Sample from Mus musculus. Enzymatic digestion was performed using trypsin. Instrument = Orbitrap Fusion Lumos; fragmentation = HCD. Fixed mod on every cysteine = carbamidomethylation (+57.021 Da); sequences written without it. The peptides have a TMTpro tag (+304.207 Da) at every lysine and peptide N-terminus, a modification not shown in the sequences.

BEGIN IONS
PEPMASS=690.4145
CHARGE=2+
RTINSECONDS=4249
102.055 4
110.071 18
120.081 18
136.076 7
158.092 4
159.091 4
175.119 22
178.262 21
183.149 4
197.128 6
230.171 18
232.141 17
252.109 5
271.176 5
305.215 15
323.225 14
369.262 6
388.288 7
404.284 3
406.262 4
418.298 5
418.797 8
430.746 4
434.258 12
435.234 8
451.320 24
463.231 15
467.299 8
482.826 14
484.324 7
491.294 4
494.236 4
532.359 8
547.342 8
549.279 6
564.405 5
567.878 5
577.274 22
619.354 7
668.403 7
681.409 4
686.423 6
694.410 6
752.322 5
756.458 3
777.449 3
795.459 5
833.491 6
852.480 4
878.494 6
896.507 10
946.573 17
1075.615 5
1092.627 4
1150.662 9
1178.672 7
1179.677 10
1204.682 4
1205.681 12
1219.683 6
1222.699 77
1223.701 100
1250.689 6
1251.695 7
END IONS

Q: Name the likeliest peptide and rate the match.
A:
1. ELFTTPVLR 0.99

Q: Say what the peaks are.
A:
| m/z | ion |
|---|---|
| 175.119 | y1+ |
| 484.324 | y4+ |
| 686.423 | y6+ |
| 833.491 | y7+ |
| 946.573 | y8+ |
| 434.258 | b1+ |
| 547.342 | b2+ |
| 694.410 | b3+ |
| 795.459 | b4+ |
| 896.507 | b5+ |
| 1092.627 | b7+ |
| 158.092 | y1-NH3+ |
| 271.176 | y2-NH3+ |
| 369.262 | y3-H2O+ |
| 467.299 | y4-NH3+ |
| 777.449 | b4-H2O+ |
| 878.494 | b5-H2O+ |
| 406.262 | a1+ |
| 681.409 | precursor-H2O++ |
| 102.055 | Imm-E |
| 120.081 | Imm-F |
| 305.215 | cleaved tag |

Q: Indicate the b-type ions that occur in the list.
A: b1, b2, b3, b4, b5 and b7.

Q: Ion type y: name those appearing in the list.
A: y1, y4, y6, y7 and y8.